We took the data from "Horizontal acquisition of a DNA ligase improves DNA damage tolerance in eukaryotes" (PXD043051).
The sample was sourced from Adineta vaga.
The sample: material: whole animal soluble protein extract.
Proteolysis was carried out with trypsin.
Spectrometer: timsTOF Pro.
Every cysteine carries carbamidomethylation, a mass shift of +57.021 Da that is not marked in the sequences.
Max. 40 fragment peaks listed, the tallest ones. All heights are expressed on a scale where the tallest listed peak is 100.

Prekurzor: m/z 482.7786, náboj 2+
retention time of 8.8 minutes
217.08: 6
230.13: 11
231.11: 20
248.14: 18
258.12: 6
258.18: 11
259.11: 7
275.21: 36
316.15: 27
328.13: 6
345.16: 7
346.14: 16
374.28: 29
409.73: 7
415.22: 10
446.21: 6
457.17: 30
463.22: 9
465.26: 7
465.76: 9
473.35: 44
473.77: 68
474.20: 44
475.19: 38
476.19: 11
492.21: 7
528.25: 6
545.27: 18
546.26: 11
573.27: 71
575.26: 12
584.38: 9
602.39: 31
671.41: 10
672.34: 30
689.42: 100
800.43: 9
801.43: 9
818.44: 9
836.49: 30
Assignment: QFSEVVKK (99%)
Chemical formula: C44H73N11O13 | Theoretical neutral mass: 963.5389 Da | Share of listed intensity explained: 78% | Bond coverage: 7 of 7 | Observed mass: 963.543 Da
Peak annotations: 275.21 = y2; 374.28 = y3; 473.35 = y4; 602.39 = y5; 689.42 = y6; 836.49 = y7; 492.21 = b4; 818.44 = b7; 409.73 = b7(2+); 258.18 = y2-NH3; 584.38 = y5-H2O; 671.41 = y6-H2O; 258.12 = b2-H2O; 259.11 = b2-NH3; 345.16 = b3-H2O; 346.14 = b3-NH3; 474.20 = b4-H2O; 573.27 = b5-H2O; 672.34 = b6-H2O; 800.43 = b7-H2O; 248.14 = a2; 473.77 = p-H2O(2+); 217.08 = internal-SE; 316.15 = internal-SEV; 415.22 = internal-SEVV; 463.22 = internal-FSEV; 801.43 = b7-H2O isotope